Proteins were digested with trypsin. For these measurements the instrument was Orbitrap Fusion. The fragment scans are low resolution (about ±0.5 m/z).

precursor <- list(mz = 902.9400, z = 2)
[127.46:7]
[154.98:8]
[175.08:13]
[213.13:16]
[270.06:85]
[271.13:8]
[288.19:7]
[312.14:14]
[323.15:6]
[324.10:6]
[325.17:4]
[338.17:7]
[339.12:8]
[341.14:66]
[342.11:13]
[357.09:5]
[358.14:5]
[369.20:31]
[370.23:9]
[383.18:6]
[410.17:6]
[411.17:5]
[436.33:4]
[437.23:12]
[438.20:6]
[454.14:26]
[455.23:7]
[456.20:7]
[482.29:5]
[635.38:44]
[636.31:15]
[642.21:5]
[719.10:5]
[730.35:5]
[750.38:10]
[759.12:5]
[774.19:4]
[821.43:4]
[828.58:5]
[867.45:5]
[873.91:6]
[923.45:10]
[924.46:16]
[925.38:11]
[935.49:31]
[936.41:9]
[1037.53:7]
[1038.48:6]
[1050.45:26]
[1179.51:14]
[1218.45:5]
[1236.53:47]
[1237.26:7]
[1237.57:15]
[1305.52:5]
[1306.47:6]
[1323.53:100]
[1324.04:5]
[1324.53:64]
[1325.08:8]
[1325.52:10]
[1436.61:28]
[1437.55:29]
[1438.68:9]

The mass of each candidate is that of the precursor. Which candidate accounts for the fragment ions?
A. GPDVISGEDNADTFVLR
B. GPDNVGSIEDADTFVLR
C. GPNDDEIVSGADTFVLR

It's A: GPDVISGEDNADTFVLR. Matching the b and y ions to the spectrum gives 16 for A, 8 for B and 7 for C.

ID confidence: 99%
What each peak is: b2 at 154.98, y1 at 175.08, b3 at 270.06, y2 at 288.19, a4 at 341.14, b4 or y3-H2O at 369.20, a5 at 454.14, b5 at 482.29, y5 at 635.38, y5 iso1 at 636.31, y6 at 750.38, y7 at 821.43, y8 at 935.49, y8 iso1 at 936.41, b11-H2O at 1037.53, y9 at 1050.45, y10 at 1179.51, y11-H2O at 1218.45, y11 at 1236.53, y12-H2O at 1305.52, y12-NH3 at 1306.47, y12 at 1323.53, y13 at 1436.61, y13 iso1 at 1437.55